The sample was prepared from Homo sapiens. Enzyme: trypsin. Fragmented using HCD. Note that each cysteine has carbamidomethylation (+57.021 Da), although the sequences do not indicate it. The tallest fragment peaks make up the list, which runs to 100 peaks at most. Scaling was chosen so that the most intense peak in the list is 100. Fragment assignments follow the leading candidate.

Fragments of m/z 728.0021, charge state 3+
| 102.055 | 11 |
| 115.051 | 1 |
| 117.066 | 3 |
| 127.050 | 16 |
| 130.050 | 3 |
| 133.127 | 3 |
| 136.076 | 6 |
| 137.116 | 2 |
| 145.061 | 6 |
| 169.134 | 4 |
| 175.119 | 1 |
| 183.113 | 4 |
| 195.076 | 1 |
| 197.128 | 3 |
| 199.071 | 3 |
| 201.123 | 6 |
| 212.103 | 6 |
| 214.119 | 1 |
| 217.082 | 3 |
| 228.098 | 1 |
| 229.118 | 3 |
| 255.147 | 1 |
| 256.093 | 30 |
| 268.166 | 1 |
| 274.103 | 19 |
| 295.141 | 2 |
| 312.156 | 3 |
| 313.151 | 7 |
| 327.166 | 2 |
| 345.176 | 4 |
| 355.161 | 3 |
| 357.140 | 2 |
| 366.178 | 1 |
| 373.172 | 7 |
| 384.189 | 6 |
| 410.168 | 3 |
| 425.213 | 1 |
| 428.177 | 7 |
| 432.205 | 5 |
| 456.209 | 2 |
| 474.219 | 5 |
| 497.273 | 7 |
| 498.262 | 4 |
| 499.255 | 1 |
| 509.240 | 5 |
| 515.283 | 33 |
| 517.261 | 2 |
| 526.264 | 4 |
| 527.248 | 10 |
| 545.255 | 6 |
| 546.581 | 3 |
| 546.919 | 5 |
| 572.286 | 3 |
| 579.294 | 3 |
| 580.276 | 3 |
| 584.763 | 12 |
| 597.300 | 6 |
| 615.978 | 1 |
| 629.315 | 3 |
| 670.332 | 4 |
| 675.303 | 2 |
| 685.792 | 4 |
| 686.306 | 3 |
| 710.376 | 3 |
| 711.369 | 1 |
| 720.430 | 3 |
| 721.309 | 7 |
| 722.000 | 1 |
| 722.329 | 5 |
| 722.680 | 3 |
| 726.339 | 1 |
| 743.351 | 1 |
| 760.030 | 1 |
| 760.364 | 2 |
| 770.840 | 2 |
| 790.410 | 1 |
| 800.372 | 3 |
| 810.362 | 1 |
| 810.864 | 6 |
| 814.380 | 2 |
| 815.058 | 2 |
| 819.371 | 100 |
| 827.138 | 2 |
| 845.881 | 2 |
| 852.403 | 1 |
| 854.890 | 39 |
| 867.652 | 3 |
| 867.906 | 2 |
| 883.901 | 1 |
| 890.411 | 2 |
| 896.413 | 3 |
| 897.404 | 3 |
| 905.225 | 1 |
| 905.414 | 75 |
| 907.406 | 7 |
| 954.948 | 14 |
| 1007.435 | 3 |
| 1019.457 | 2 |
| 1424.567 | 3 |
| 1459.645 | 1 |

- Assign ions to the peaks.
  175.119: y1 +R
432.205: y3 +CP
584.763: y9 2+
685.792: y11 2+ +SD
721.309: y12 2+ +A
770.840: y13 2+ +V
819.371: y14 2+ +P
854.890: y15 2+ +A
905.414: y16 2+ +T
954.948: y17 2+ +V
145.061: b2 +GS
274.103: b3 +E
373.172: b4 +V
474.219: b5 +T
545.255: b6 +A
255.147: y2-NH3
810.362: y14-H2O 2+
810.864: y14-NH3 2+
845.881: y15-H2O 2+
896.413: y16-H2O 2+
127.050: b2-H2O
256.093: b3-H2O
355.161: b4-H2O
456.209: b5-H2O
527.248: b6-H2O
117.066: a2
345.176: a4
517.261: a6
722.000: parent-H2O 3+
722.329: parent-NH3 3+
169.134: PV-CO internal
183.113: VT-H2O internal
197.128: PV internal
199.071: SE-H2O internal
201.123: VT internal
217.082: SE internal
229.118: EV internal
268.166: APV internal
102.055: E immonium
136.076: Y immonium

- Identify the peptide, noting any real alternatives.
  1. GSEVTAPVASDSSYRNECPR 99%

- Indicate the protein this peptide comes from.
  PHD finger protein 20-like protein 1 (PHF20L1, A8MW92), residues 480 to 499.

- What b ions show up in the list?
  b2, b3, b4, b5 and b6.